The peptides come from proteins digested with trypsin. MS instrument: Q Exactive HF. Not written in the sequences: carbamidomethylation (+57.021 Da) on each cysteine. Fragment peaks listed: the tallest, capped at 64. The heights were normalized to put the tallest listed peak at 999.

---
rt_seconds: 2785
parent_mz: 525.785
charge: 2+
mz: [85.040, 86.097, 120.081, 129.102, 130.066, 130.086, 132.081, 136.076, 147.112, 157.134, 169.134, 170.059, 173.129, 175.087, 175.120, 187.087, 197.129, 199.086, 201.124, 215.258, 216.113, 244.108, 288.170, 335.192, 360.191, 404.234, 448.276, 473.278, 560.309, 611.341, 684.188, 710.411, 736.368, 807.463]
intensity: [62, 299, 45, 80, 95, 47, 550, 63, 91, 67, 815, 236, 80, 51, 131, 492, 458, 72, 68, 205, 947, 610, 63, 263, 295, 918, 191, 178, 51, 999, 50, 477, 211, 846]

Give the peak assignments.
611.34: y5; 216.11: a2; 404.23: y7(2+); 807.46: y7; 169.13: int(PV-28); 244.11: b2; 710.41: y6; 197.13: int(PV); 86.10: imm L/I; 360.19: int(PVY); 335.19: y3; 448.28: y4; 473.28: int(PVYL); 147.11: y1; 173.13: int(LS-28); 129.10: y1-18; 201.12: int(LS); 136.08: imm Y; 560.31: int(PVYLS); 130.09: y1-17

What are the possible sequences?
GWPVYLSTK
Posterior probability: 99%
Could also be: nothing close

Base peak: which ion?
The ion y5 accounts for m/z 611.341: the last 5 residues (YLSTK), charge 1+.

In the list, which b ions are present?
b2.